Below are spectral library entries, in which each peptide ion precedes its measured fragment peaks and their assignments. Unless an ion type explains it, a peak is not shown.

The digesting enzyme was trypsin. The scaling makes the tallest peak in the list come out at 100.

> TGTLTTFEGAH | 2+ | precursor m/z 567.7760
110.0717	76	immonium H
120.0787	35	immonium F
159.0781	51	b2
260.1252	46	b3
284.1346	35	y3
355.1975	10	b4-H2O
413.1776	20	y4
508.2546	14	y10-H2O++
560.2429	33	y5
661.2924	52	y6
744.3438	15	y7-H2O
762.3414	100	y7
875.4307	27	y8
958.4648	15	y9-H2O
ID confidence: 99%